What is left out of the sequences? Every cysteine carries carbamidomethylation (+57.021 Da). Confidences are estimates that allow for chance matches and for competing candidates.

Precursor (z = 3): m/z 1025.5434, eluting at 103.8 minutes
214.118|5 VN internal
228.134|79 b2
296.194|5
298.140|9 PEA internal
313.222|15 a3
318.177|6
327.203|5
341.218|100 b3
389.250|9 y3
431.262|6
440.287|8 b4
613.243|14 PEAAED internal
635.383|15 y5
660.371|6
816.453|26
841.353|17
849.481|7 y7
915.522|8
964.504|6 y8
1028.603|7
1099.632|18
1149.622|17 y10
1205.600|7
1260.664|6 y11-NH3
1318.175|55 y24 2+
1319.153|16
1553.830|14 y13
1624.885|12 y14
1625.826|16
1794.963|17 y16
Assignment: NILVPEAAEDLDGLAYLQGKDVDFVNKK (strong)
PTMs: none
Molecular formula: C138H220N34O45
Calculated mass: 3073.5972 Da
Error: +3.6 ppm
Backbone bonds with an ion: 11 of 27
Protein match: Glucose-6-phosphate isomerase (pgi, Q9X670)
Protein positions: 338-365
Species: Streptococcus mutans
Order not shown by the fragments: N1-I2, P5-D12, G13-L14, Y16-Q18, G19-K20, V22-D23, F24-V25, N26-K28

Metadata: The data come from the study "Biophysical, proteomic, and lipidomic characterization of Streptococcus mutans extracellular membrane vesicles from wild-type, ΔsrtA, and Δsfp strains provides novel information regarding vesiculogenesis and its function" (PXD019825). In terms of species, the sample is from Streptococcus mutans serotype C. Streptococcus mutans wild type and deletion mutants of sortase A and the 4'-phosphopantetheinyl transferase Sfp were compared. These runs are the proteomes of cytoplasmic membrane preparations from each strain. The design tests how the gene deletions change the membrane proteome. Recorded for this sample: material: cytoplasmic membrane; medium: Terleckyj defined medium; genotype: sfp deletion. The protease here was trypsin. Mass spectrometer used: Q Exactive HF.